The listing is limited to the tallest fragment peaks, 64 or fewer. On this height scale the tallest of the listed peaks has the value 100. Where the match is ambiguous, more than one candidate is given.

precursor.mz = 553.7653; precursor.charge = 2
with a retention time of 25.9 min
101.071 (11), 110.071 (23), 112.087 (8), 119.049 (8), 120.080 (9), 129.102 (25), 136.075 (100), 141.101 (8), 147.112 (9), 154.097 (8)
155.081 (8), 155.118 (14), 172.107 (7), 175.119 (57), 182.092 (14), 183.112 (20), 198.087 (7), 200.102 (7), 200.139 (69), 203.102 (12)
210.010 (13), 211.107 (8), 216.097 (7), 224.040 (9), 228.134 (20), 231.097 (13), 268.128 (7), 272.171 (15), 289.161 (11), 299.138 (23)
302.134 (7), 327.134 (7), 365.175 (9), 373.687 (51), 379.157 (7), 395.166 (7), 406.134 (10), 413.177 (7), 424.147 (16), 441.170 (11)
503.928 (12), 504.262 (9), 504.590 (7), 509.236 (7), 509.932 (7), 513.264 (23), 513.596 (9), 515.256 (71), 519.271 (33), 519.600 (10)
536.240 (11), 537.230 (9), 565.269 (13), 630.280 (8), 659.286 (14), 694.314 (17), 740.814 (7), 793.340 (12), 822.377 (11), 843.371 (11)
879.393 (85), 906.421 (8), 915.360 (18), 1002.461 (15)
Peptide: NLGQENFER
ID confidence: 99%
Modifications: none
Theoretical neutral mass: 1105.5152 Da
Precursor mass error: +0.7 ppm
Matched intensity: 28%
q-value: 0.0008
Neutral mass: 1105.516 Da
Residues the ladder does not order: N1-L2, N6-E8
Explained peaks: imm. Q = 101.071; imm. R-NH3 = 112.087; imm. F = 120.080; y1 = 175.119; a2 = 200.139; b2-NH3 = 211.107; b2 = 228.134; b3-NH3 = 268.128; y4 = 565.269; y5 = 694.314; y6 = 822.377; y7 = 879.393

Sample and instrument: Digestion: trypsin. Instrument: Q Exactive HF.